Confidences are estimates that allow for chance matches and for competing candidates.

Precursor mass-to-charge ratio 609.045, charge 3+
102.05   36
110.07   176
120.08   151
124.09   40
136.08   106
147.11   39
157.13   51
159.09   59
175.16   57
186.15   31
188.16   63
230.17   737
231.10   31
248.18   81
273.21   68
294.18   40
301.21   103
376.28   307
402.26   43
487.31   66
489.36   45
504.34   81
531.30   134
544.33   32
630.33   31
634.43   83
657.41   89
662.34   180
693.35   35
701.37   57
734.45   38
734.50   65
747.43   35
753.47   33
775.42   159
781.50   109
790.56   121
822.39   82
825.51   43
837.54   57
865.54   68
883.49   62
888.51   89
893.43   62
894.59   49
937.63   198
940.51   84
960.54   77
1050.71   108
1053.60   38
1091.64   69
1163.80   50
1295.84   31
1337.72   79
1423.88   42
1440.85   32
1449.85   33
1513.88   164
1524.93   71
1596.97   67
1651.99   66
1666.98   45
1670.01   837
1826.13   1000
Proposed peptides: {"(tmt)-ATEMLIFGK(tmt)K(tmt)": 0.99}
Modifications: a TMT 6/10/11-plex tag on the N-terminus, a TMT 6/10/11-plex tag on K9 and a TMT 6/10/11-plex tag on K10
Calculated mass: 1824.1152 Da
Share of listed intensity explained: 37%
Bonds covered: 8 of 9
Fragment ions: 102.05 imm. E, 120.08 imm. F, 230.17 tag ion, 273.21 a1, 301.21 b1, 376.28 y1, 402.26 b2, 531.30 b3, 662.34 b4, 747.43 a5, 775.42 b5, 790.56 y3, 888.51 b6, 937.63 y4, 1050.71 y5, 1163.80 y6, 1423.88 y8, 1449.85 b9, 1524.93 y9

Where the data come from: Origin (species): Homo sapiens. The sample: material: esophageal biopsy; multiplexed: Barrett's esophagus, paired adjacent normal and non-Barrett's control biopsies. Cleavage enzyme: trypsin. Data were collected on Q Exactive HF-X. Note that fragments of known charge are reported as if singly charged.